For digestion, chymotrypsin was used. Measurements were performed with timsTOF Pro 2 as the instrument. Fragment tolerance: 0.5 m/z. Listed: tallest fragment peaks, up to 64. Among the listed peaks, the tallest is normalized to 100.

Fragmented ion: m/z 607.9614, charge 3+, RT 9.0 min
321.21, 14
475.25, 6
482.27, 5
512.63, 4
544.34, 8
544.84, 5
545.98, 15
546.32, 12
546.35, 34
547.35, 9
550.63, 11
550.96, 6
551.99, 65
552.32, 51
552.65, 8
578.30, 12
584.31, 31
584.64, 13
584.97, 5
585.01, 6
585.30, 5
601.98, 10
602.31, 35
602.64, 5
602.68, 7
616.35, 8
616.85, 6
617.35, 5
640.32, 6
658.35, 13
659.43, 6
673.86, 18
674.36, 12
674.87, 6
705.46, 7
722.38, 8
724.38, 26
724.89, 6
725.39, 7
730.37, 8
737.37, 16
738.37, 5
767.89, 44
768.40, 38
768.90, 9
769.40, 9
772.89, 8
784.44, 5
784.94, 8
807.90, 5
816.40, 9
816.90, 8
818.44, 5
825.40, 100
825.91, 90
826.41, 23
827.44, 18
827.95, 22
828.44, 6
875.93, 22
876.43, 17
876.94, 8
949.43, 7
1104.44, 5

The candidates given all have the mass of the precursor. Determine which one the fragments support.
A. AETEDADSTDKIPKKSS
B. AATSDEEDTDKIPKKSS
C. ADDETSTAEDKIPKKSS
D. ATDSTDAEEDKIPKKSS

ATDSTDAEEDKIPKKSS, listed as D. The b and y ion matches total 6 for A, 4 for B, 7 for C and 9 for D.

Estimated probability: 99%
Labelled peaks:
ion	m/z
y15 2+	825.40
y14 2+	767.89
prec-H2O 3+	602.31
y5	546.35
y16 3+	584.31
y13 2+	724.38
y16 2+	875.93
y12 2+	673.86
y3	321.21
y15 3+	550.63
y5 M+1	547.35
y15-H2O 2+	816.40
b15 3+	544.34
y11 2+	616.35